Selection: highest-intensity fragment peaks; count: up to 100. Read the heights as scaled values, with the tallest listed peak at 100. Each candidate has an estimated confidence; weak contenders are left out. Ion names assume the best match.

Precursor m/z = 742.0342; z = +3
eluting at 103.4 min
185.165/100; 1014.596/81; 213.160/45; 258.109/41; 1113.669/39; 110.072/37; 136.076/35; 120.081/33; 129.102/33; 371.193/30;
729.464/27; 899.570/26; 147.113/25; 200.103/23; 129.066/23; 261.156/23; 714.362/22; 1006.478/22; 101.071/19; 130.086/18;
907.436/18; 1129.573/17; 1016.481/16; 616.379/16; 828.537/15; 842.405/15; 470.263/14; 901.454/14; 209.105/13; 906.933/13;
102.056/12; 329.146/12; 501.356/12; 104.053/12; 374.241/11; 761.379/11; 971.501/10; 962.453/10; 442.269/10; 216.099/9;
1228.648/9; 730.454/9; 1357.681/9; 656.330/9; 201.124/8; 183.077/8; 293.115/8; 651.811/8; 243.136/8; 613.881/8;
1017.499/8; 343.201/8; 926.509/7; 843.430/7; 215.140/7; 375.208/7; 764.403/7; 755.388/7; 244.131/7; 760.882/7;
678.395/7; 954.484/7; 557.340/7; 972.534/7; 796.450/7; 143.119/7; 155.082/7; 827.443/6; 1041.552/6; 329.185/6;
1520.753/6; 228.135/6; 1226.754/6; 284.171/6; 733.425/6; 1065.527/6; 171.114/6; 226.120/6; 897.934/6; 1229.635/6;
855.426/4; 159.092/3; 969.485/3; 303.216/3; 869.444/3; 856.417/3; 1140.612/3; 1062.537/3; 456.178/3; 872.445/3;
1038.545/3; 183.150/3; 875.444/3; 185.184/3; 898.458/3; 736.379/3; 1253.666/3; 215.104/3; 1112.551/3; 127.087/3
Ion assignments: 147.113 y1 +K; 261.156 y2 +N; 374.241 y3 +L; 764.403 y7; 901.454 y8 +H; 1016.481 y9 +D; 1129.573 y10 +L; 1228.648 y11 +V; 1357.681 y12 +E; 1520.753 y13 +Y; 760.882 y13^2; 842.405 y14^2 +Y; 906.933 y15^2 +E; 1006.478 y17^2 +AQ; 213.160 b2 +LV; 129.102 y1-H2O; 130.086 y1-NH3; 244.131 y2-NH3; 557.340 y5-NH3; 1112.551 y10-NH3; 897.934 y15-H2O^2; 962.453 y16-NH3^2; 185.165 a2; 329.146 internal-AQE; 456.178 internal-EYY; 101.071 imm(Q); 102.056 imm(E); 110.072 imm(H); 136.076 imm(Y); 761.379 y13^2 13C; 907.436 y15^2 13C
Best candidate: LVAQEYYEVLDHCSSILNK, very likely
Modified residues: none | Precursor error: -3.3 ppm | Matched intensity: 44% | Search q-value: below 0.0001 | Protein match: AH receptor-interacting protein (Aip, O08915) | Location: 242-260 | Precursor neutral mass: 2223.081 Da | Order not shown by the fragments: L1-V2, A3-Q4, C13-I16

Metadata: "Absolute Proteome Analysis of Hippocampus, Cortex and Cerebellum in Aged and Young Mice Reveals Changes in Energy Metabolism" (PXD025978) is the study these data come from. The sample was taken from Mus musculus. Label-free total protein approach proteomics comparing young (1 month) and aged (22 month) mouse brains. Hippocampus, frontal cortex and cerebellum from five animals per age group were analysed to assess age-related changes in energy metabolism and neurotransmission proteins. Sample details: strain: C57BL/10J; extract: SDS lysate, MED FASP LysC and trypsin digest. Enzyme used for proteolysis: trypsin. Instrument: Q Exactive HF; fragmentation: HCD.